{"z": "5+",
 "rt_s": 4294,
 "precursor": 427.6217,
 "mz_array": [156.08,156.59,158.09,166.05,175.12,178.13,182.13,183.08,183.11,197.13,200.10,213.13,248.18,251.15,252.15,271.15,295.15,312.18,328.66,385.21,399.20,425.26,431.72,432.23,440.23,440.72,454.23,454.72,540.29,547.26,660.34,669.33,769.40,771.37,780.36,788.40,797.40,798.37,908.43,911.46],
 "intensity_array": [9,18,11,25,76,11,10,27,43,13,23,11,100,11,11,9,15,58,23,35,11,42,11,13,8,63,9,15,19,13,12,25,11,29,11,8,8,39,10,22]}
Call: [+229.1629]-AQVQLDSDHLEEDIHR
Estimated probability: 90%
Could also be: n/a
Elemental formula: C87[13C]4H145N26[15N]O32
Calculated mass: 2133.0653 Da
Source protein: Neurofilament medium polypeptide (Nefm, P08553)
Position in protein: 167-182
Taxon: Mus musculus
Order taken from the database: A1-H9
Peak identities: 175.12 is y(1); 312.18 is y(2); 425.26 is y(3); 798.37 is y(6); 669.33 is y(5); 911.46 is y(7); 540.29 is y(4); 156.59 is y(2) 2+; 295.15 is y(2)-NH3; 660.34 is b(10)-NH3 2+; 251.15 is int. HL; 213.13 is y(3) 2+; 158.09 is y(1)-NH3; 780.36 is y(6)-H2O; 908.43 is y(15)-H2O 2+

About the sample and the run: Biological source: Mus musculus. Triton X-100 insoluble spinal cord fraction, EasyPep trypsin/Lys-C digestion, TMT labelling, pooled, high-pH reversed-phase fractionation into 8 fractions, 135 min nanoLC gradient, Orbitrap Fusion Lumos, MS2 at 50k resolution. Experimental condition: material: spinal cord, Triton X-100 insoluble fraction; extract: 0.5% Triton X-100 insoluble fraction. Enzyme: trypsin. MS/MS acquired on Orbitrap Fusion Lumos.